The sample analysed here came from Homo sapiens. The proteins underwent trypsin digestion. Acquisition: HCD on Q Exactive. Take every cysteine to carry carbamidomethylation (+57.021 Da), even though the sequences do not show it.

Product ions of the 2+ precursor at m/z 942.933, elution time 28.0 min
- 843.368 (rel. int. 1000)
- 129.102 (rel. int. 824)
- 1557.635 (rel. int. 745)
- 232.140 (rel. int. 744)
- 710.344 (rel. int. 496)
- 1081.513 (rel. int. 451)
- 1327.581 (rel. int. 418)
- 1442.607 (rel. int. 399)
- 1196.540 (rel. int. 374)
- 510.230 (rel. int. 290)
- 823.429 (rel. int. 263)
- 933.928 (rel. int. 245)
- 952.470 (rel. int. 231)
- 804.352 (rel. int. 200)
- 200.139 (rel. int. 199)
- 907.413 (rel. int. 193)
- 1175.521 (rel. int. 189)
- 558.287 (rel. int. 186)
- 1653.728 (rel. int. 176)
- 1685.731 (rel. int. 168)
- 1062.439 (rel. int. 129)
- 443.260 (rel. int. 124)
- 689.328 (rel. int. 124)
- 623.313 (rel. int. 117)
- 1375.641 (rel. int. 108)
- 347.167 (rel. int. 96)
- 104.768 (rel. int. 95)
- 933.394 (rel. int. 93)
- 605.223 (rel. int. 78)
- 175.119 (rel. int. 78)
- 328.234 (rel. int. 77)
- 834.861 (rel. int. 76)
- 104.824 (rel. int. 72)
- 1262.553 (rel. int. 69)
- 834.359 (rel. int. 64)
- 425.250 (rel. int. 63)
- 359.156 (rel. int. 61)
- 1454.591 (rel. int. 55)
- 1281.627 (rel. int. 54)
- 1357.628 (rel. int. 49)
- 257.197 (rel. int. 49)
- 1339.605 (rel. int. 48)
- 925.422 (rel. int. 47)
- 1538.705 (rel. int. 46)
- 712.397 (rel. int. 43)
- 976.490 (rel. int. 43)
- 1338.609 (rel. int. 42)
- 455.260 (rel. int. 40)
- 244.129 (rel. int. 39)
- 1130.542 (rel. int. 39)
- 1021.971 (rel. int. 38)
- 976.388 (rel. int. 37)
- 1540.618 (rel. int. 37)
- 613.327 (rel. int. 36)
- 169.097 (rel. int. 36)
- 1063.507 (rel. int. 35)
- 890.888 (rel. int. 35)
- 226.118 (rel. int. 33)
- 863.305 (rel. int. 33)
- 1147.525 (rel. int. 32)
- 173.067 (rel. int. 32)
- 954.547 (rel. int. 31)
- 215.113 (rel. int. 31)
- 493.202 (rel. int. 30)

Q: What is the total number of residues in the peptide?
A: It contains 16 residues.

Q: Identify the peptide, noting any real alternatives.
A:
1. AKKDDMDEEISIYDGR 0.99

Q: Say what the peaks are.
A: 175.119 is y1 +R; 232.140 is y2 +G; 347.167 is y3 +D; 510.230 is y4 +Y; 623.313 is y5 +I; 710.344 is y6 +S; 823.429 is y7 +I; 952.470 is y8 +E; 1081.513 is y9 +E; 1196.540 is y10 +D; 1327.581 is y11 +M; 1442.607 is y12 +D; 1557.635 is y13 +D; 1685.731 is y14 +K; 843.368 is y14++; 907.413 is y15++ +K; 200.139 is b2 +AK; 328.234 is b3 +K; 443.260 is b4 +D; 558.287 is b5 +D; 689.328 is b6 +M; 804.352 is b7 +D; 933.394 is b8 +E; 1062.439 is b9 +E; 1175.521 is b10 +I; 1262.553 is b11 +S; 1375.641 is b12 +I; 1538.705 is b13 +Y; 1653.728 is b14 +D; 215.113 is y2-NH3; 493.202 is y4-NH3; 1063.507 is y9-H2O; 1540.618 is y13-NH3; 834.359 is y14-H2O++; 834.861 is y14-NH3++; 425.250 is b4-H2O; 1357.628 is b12-H2O; 1147.525 is a10; 933.928 is precursor-H2O++; 244.129 is int KD; 257.197 is int KK; 359.156 is int KDD